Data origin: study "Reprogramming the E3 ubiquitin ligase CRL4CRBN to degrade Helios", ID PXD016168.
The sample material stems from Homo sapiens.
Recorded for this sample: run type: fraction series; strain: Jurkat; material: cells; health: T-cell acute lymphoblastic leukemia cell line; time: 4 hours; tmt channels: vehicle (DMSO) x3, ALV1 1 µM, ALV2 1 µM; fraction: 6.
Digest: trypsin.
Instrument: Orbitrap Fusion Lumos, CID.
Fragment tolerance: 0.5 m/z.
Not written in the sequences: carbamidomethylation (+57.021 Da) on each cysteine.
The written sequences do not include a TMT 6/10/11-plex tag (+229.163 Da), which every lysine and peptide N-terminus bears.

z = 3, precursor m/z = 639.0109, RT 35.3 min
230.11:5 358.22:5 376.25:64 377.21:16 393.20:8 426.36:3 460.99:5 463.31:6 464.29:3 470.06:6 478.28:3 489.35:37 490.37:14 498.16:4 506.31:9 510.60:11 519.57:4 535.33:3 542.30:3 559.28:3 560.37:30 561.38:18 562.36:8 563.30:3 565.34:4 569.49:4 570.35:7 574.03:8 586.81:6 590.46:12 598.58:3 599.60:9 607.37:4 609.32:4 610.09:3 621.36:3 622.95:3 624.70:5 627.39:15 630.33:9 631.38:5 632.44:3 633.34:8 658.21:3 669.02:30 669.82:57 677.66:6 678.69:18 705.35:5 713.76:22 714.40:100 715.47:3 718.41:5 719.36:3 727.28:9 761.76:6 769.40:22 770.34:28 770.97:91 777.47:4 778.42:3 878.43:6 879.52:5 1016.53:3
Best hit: QPDAQPDSESAALK
Estimated confidence: confident, 99%
Mods: only the fixed ones
Molecular formula: C76[13C]8H137N19[15N]2O29
Calculated monoisotopic mass: 1914.0100 Da
Precursor mass error: +0.4 ppm
Share of listed intensity explained: 36%
Bond coverage: 6 of 13
Organism: Homo sapiens
Fragment annotation: 376.25 y1; 377.21 y1 M+1; 489.35 y2; 490.37 y2 M+1; 560.37 y3; 570.35 b3; 574.03 y9^2+; 590.46 b9-18^2+; 599.60 b9^2+; 678.69 b11^2+; 713.76 b12^2+; 718.41 y5; 769.40 b5; 770.34 b13^2+ or y13-18^2+